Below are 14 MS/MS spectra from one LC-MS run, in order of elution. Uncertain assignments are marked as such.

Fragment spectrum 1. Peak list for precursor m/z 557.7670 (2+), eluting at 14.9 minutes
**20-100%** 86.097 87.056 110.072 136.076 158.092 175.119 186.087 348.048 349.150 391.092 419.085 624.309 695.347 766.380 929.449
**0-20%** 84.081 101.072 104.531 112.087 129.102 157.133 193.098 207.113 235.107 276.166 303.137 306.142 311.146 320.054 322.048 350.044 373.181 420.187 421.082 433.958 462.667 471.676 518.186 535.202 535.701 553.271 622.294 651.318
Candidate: [Carbamidomethyl]-GAYAAAYNTR
Reliability: 0.70
Lower-ranked matches: none of these (0.30)
Ion assignments:
ion	m/z
y1 +R	175.119
y2 +T	276.166
y4 +YN	553.271
y5 +A	624.309
y6 +A	695.347
y7 +A	766.380
y8 +Y	929.449
b2 +[Carbamidomethyl]-GA	186.087
b3 +Y	349.150
b4 +A	420.187
y3-NH3	373.181
a1	87.056
a2	158.092
int. AY-CO	207.113
int. AY	235.107
int. AYA	306.142
Imm-R-NH3	112.087
Imm-Y	136.076

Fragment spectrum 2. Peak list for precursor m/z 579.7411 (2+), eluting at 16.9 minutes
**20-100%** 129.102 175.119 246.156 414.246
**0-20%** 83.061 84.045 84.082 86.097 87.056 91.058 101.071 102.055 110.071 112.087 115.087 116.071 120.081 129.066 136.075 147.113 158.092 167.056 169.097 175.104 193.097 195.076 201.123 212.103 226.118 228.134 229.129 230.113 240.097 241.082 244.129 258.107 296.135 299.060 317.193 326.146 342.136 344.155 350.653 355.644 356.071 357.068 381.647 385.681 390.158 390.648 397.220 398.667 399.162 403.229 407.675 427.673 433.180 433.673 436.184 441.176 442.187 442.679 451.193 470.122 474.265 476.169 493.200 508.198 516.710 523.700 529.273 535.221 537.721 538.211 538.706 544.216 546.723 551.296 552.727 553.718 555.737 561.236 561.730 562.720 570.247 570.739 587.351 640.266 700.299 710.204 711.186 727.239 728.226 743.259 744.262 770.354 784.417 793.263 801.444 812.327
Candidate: QESNFDPAAR plus an aluminium ion in place of three protons (+23.958 Da), site not determined
Reliability: 0.90
Ion assignments:
ion	m/z
y1 +R	175.119
y2 +A	246.156
y3 +A	317.193
y4 +P	414.246
y6 +FD[Cation:Al]	700.299
y6^2+	350.653
y7^2+ +N	407.675
y8^2+ +S	451.193
b2 +QE	258.107
y1-NH3	158.092
y2-NH3	229.129
y4-NH3	397.220
y5-H2O	535.221
y7-H2O^2+	398.667
y7-NH3^2+	399.162
y8-H2O^2+	442.187
y8-NH3^2+	442.679
b2-H2O	240.097
b2-NH3	241.082
b4-H2O	441.176
a1	101.071
a2	230.113
p-H2O^2+	570.739
int. PA	169.097
Imm-E-H2O	84.045
Imm-N	87.056
Imm-E	102.055
Imm-R-NH3	112.087
Imm-F	120.081

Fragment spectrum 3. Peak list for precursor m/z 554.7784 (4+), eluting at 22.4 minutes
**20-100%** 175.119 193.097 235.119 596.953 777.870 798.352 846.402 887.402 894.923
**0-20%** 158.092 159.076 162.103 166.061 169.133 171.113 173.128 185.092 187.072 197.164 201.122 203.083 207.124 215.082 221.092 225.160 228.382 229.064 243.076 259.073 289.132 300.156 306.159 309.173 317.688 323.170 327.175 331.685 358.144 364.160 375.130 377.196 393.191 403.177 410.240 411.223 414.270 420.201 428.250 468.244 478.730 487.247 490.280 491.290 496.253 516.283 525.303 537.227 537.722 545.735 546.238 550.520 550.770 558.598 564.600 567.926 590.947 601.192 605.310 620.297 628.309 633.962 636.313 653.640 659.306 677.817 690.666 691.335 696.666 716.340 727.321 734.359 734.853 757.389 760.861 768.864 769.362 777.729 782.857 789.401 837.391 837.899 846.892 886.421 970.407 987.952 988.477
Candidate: unidentified

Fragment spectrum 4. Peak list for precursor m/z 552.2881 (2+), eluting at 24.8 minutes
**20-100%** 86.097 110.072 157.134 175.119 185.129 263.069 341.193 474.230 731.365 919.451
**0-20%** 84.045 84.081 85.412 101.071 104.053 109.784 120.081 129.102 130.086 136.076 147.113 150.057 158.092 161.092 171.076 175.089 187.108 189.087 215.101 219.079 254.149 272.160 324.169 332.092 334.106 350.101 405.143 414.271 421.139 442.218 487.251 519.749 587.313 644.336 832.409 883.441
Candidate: ALSTSGLDP[Oxidation]AR
Reliability: 0.70
Lower-ranked matches: none of these (0.30)
Ion assignments:
ion	m/z
y1 +R	175.119
y4 +DP[Oxidation]A	474.230
y5 +L	587.313
y6 +G	644.336
y7 +S	731.365
y8 +T	832.409
y9 +S	919.451
b2 +AL	185.129
b3 +S	272.160
y1-NH3	158.092
y3-H2O	341.193
b3-H2O	254.149
a2	157.134
int. ST-CO	161.092
int. ST-H2O	171.076
int. ST	189.087
Imm-L/I	86.097

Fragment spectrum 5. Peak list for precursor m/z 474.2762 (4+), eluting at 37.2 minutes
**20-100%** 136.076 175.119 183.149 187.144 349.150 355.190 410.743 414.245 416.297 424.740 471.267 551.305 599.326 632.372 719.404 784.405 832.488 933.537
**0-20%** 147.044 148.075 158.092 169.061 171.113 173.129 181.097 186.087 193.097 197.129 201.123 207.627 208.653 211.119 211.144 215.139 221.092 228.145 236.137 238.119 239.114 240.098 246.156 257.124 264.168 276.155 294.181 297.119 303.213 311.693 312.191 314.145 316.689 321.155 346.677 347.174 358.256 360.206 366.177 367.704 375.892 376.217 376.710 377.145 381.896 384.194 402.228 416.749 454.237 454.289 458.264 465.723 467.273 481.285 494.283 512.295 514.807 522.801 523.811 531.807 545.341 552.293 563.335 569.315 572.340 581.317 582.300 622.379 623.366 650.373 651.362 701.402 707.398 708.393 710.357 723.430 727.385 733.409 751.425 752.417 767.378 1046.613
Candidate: ARLNGGVT[Dehydrated]PLTLSSELKR
Reliability: 0.30
Lower-ranked matches: none of these (0.70)
Ion assignments:
ion	m/z
y1 +R	175.119
y2 +K	303.213
y3 +L	416.297
y3^2+	208.653
y4 +E	545.341
y5 +S	632.372
y5^2+	316.689
y6 +S	719.404
y6^2+	360.206
y7 +L	832.488
y7^2+	416.749
y8 +T	933.537
y8^2+	467.273
y9 +L	1046.613
y9^2+	523.811
y10^2+ +P	572.340
y10^3+	381.896
b2 +AR	228.145
b5 +LNG	512.295
b6 +G	569.315
b8 +VT[Dehydrated]	751.425
b8^2+	376.217
b9^2+ +P	424.740
b10^2+ +L	481.285
b11^2+ +T	531.807
y1-NH3	158.092
y4-H2O^2+	264.168
y8-H2O^2+	458.264
y9-H2O^2+	514.807
y10-H2O^2+	563.335
b2-NH3	211.119
b5-H2O	494.283
b6-H2O	551.305
b6-NH3	552.293
b6-H2O^2+	276.155
b7-H2O	650.373
b7-NH3	651.362
b8-H2O	733.409
b8-NH3^2+	367.704
b11-H2O^2+	522.801
a8	723.430
int. T[Dehydrated]PL	294.181
int. PLT	312.191

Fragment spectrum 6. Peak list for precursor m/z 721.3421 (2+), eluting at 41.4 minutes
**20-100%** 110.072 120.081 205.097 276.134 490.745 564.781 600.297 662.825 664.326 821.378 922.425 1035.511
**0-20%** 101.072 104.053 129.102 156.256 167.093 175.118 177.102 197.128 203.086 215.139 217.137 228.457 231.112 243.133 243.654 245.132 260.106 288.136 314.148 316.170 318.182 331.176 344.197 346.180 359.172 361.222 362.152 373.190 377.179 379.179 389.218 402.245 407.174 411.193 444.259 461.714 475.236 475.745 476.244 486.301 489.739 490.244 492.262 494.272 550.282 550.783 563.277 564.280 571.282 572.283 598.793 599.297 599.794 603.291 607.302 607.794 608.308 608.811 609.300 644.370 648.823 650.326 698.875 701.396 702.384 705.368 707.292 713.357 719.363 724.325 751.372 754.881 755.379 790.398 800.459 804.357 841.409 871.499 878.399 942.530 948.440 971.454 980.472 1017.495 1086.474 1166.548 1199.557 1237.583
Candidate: no reliable match

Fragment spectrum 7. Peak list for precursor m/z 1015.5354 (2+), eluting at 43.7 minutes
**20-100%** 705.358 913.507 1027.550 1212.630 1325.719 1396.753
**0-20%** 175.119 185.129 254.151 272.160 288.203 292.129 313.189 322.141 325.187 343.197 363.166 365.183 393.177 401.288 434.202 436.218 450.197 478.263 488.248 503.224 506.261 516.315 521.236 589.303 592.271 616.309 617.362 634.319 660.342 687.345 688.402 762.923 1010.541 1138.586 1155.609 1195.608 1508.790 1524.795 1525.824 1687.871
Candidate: LASAYQAIGQNPQATDLIR
Reliability: 0.99
Ion assignments:
ion	m/z
y1 +R	175.119
y2 +I	288.203
y3 +L	401.288
y4 +D	516.315
y5 +T	617.362
y6 +A	688.402
y8 +PQ	913.507
y9 +N	1027.550
y10 +Q	1155.609
y11 +G	1212.630
y12 +I	1325.719
y13 +A	1396.753
y14 +Q	1524.795
y15 +Y	1687.871
b2 +LA	185.129
b3 +S	272.160
b4 +A	343.197
b5 +Y	506.261
b6 +Q	634.319
b7 +A	705.358
y10-NH3	1138.586
y11-NH3	1195.608
b3-H2O	254.151
b4-H2O	325.187
b5-H2O	488.248
b6-H2O	616.309
b7-H2O	687.345
a5	478.263
int. YQ	292.129
int. QAI	313.189
int. SAY	322.141
int. AYQ	363.166
int. ASAY	393.177
int. AYQA	434.202
int. SAYQ	450.197

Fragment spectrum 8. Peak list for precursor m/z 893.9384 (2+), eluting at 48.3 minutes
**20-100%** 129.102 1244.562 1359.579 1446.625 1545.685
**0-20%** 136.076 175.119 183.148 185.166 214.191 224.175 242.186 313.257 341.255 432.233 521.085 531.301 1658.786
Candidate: KIVSDGN[Ammonia-loss]GMNAWVAWR
Reliability: 0.35
Lower-ranked matches: KIVSDGNGMN[Ammonia-loss]AWVAWR (0.35); none of these (0.30)
Ion assignments (top candidate):
ion	m/z
y1 +R	175.119
y3 +AW	432.233
y4 +V	531.301
y11	1244.562
y12 +D	1359.579
y13 +S	1446.625
y14 +V	1545.685
y15 +I	1658.786
b2 +KI	242.186
b3 +V	341.255
b2-H2O	224.175
a2	214.191
a3	313.257

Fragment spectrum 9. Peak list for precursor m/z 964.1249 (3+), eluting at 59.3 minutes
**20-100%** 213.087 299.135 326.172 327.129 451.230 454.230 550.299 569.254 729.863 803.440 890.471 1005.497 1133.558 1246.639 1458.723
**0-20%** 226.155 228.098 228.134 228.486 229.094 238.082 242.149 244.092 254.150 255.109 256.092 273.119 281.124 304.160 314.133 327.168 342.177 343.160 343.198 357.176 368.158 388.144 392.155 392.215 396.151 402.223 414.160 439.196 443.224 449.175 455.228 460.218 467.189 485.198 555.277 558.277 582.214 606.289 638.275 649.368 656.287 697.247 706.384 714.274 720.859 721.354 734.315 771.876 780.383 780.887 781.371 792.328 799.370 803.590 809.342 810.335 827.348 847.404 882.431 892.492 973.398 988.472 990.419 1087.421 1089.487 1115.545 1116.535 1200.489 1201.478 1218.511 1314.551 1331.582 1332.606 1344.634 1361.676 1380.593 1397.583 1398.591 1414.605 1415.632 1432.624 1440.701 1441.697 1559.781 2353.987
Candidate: AN[Ammonia-loss]SASANDLYNNLTPDLQDSPGVVFER
Reliability: 0.65
Lower-ranked matches: none of these (0.35)
Ion assignments:
ion	m/z
y2 +ER	304.160
y3 +F	451.230
y4 +V	550.299
y5 +V	649.368
y6 +G	706.384
y7 +P	803.440
y7^2+	402.223
y8 +S	890.471
y9 +D	1005.497
y10 +Q	1133.558
y11 +L	1246.639
y12 +D	1361.676
y13 +P	1458.723
y13^2+	729.863
y14 +T	1559.781
y14^2+	780.383
b3 +AN[Ammonia-loss]S	256.092
b4 +A	327.129
b5 +S	414.160
b6 +A	485.198
b8 +ND	714.274
b9 +L	827.348
b10 +Y	990.419
b12 +NN	1218.511
b13 +L	1331.582
b14 +T	1432.624
y9-NH3	988.472
y10-H2O	1115.545
y10-NH3	1116.535
y10-H2O^2+	558.277
y12-NH3	1344.634
y13-H2O	1440.701
y13-NH3	1441.697
y13-H2O^2+	720.859
y13-NH3^2+	721.354
y14-NH3^2+	771.876
b3-H2O	238.082
b5-H2O	396.151
b6-H2O	467.189
b7-NH3	582.214
b8-NH3	697.247
b9-H2O	809.342
b9-NH3	810.335
b10-NH3	973.398
b11-NH3	1087.421
b12-H2O	1200.489
b12-NH3	1201.478
b13-NH3	1314.551
b14-H2O	1414.605
a3	228.098
a4	299.135
int. PD	213.087
int. NL	228.134
int. NN	229.094
int. LQ	242.149
int. QD	244.092
int. PGV	254.150
int. SAN-H2O	255.109
int. SAN	273.119
int. TPD	314.133
int. PDL	326.172
int. NNL	342.177
int. NDL	343.160
int. DLQ	357.176
int. SAND	388.144
int. YNN	392.155
int. NNLT	443.224
int. PDLQ	454.230
int. PDLQD	569.254
int. PDLQDS	656.287
y14^2+ M+1	780.887

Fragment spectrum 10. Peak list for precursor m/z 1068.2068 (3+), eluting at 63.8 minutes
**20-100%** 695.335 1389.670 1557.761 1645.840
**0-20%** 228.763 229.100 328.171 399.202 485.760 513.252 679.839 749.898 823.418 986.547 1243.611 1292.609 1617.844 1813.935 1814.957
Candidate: RKGMDTLALPMVANFPAPPTEEASTAIW[Dioxidation]R
Reliability: 0.35
Lower-ranked matches: none of these (0.65)
Ion assignments:
ion	m/z
y11	1292.609
y12 +P	1389.670
y12^2+	695.335
y14 +PA	1557.761
b9	986.547
b14^2+	749.898
b15 +F	1645.840
b15^2+	823.418
b17 +PA	1813.935
int. PM	229.100
int. PMV	328.171
int. PMVAN	513.252

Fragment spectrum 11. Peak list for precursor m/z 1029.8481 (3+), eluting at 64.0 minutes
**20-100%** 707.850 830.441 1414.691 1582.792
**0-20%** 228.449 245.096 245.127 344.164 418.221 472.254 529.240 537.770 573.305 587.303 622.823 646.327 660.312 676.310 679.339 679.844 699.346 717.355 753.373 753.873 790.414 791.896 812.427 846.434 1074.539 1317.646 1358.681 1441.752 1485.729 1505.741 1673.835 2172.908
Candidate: none found

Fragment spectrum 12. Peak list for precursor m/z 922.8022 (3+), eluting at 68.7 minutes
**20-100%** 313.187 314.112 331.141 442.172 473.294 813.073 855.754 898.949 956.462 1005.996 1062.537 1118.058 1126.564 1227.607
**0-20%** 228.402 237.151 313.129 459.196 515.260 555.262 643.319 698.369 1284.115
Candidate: IAQW[Oxidation]QLVDSNAEALSFFELDAARR
Reliability: 0.40
Lower-ranked matches: none of these (0.60)
Ion assignments:
ion	m/z
y4	473.294
y4^2+	237.151
y12^2+	698.369
y16^2+	898.949
y17^2+ +D	956.462
y18^2+ +V	1005.996
y19^2+ +L	1062.537
y20^2+ +Q	1126.564
y21^2+ +W[Oxidation]	1227.607
b3 +IAQ	313.187
b4 +W[Oxidation]	515.260
b5 +Q	643.319
y20-NH3^2+	1118.058
int. QW[Oxidation]	331.141
int. QW[Oxidation]Q	459.196

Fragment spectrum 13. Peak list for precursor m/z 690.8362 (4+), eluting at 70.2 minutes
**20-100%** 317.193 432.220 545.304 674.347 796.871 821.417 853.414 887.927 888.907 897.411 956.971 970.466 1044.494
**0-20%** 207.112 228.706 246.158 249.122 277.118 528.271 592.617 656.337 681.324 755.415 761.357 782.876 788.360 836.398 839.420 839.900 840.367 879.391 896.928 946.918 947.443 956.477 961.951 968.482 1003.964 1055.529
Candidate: KIAQWQLVDSNAEALSFFELDAAR plus a calcium ion in place of two protons (+37.947 Da), site not determined
Reliability: 0.90
Ion assignments:
ion	m/z
y2 +AR	246.158
y3 +A	317.193
y4 +D	432.220
y5 +L	545.304
y6 +E	674.347
y7 +F	821.417
y8 +F	968.482
y9 +S	1055.529
y17^2+	946.918
b6	755.415
b13^2+	761.357
b14^2+ +A	796.871
b15^2+ +L	853.414
b16^2+ +S	896.928
b17^2+ +F	970.466
y6-H2O	656.337
b14-NH3^2+	788.360
b16-H2O^2+	887.927
b17-NH3^2+	961.951
int. FE-CO	249.122
int. FE	277.118

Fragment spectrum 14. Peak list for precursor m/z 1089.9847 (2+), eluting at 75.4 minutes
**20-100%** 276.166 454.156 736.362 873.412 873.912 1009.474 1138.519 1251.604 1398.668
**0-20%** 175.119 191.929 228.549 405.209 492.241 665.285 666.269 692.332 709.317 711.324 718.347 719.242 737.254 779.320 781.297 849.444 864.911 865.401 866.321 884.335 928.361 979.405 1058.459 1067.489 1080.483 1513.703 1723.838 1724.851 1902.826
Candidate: GASTDPLDFIEC[Carbamidomethyl]IPFSETR + an aluminium ion in place of three protons (+23.958 Da) (site open)
Reliability: 0.90
Ion assignments:
ion	m/z
y1 +R	175.119
y2 +T	276.166
y3 +E	405.209
y4 +S	492.241
y6 +PF	736.362
y7 +I	849.444
y8 +C[Carbamidomethyl]	1009.474
y9 +E	1138.519
y10 +I	1251.604
y11 +F	1398.668
y12 +D	1513.703
y14 +PL	1723.838
b7	666.269
b8 +D	781.297
b9 +F	928.361
y6-H2O	718.347
y14 M+1	1724.851

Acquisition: The sample originates from Caulobacter vibrioides. The study maps protein interaction partners of the cell-division regulator DipM and its autolysin targets in Caulobacter crescentus by crosslinking co-immunoprecipitation and mass spectrometry. These runs belong to the SdpA-FLAG bait experiment, in which the FLAG-tagged lytic transglycosylase SdpA is compared with an untagged SdpA control strain. Experimental condition: strain: NA1000 derivative; material: cells; extract: anti-FLAG co-immunoprecipitation after formaldehyde crosslinking. The peptides come from proteins digested with trypsin. The spectra come from Q Exactive Plus, and fragmentation was by HCD.